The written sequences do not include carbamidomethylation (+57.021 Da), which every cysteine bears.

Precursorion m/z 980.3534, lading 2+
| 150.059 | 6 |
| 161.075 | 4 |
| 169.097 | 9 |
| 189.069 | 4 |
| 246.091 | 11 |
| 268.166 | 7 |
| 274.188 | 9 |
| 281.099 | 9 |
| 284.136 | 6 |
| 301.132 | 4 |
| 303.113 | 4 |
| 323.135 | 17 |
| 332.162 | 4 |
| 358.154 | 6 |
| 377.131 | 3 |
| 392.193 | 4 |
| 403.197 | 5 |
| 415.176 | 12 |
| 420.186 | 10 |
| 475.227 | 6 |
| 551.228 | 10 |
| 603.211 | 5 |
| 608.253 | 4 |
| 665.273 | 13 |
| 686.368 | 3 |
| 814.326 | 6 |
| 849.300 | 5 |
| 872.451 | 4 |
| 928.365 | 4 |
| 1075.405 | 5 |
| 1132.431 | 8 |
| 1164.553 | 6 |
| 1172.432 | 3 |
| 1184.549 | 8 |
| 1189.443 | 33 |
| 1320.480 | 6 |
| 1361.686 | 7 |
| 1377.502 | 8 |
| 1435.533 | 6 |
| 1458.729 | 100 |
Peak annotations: 150.06 = y1+, 246.09 = int(MGG), 281.10 = y2+, 303.11 = int(GGMG), 323.14 = b3-H2O+, 377.13 = y4-H2O+, 420.19 = b4-H2O+, 551.23 = b5-H2O+, 608.25 = b6-H2O+, 665.27 = b7-H2O+, 814.33 = b8+, 928.37 = b10+, 1075.41 = b11+, 1132.43 = b12+, 1172.43 = b13-NH3+, 1189.44 = b13+, 1320.48 = b14+, 1377.50 = b15+
Best candidate: EPNPMGGMGGM(ox)GGMGGMGGMM - 0.90
Mods: oxidation on M11; Mass error: -1.2 ppm; Observed mass: 1958.692 Da; Order not shown by the fragments: E1-M8, G16-G19

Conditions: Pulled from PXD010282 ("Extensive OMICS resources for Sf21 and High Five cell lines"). The study covers Spodoptera frugiperda and Trichoplusia ni. Sample conditions: strain: High Five; material: cells; extract: tryptic peptides, high pH reversed-phase prefractionated; method: MaxQuant Andromeda peak list, HCD FTMS. For digestion, trypsin was used. Note that fragments of known charge are reported as if singly charged.